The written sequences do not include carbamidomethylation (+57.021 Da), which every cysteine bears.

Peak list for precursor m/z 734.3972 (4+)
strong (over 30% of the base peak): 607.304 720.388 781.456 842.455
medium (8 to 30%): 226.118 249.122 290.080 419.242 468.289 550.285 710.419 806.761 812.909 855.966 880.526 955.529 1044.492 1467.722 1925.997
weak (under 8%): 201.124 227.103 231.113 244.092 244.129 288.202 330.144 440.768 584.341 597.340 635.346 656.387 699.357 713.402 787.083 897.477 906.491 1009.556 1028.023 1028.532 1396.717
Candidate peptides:
1. RLLCIADIKLNDIGDTNEVALEHLAK - 0.99
PTMs: only the fixed ones
Theoretical neutral mass: 2933.5644 Da
Precursor mass error: -1.6 ppm
Matched intensity: 58%
Measured neutral mass: 2933.560 Da
What each peak is: 201.124 = y2-NH3, 244.092 = int(NE), 440.768 = y8^2, 468.289 = y4, 597.340 = y5, 656.387 = b5, 710.419 = y6, 713.402 = b12^2, 781.456 = y7, 812.909 = y15^2, 842.455 = b7, 855.966 = b15^2, 880.526 = y8, 897.477 = b16-H2O^2, 906.491 = b16^2, 955.529 = b8, 1009.556 = y9, 1028.023 = b18^2, 1028.532 = b18^2 M+1, 1396.717 = y13, 1925.997 = b17

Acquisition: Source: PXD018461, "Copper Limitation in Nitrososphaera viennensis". Sample source (organism): Nitrososphaera viennensis EN76. Recorded for this sample: strain: EN76; material: cells; treatment: copper limitation (TETA chelator); time: 13 days; extract: TRIzol protein extract. enzyme=trypsin. Tandem mass spectra were obtained on Q Exactive Plus. Processing: isotope clusters collapsed and converted to charge 1; other peaks left as measured.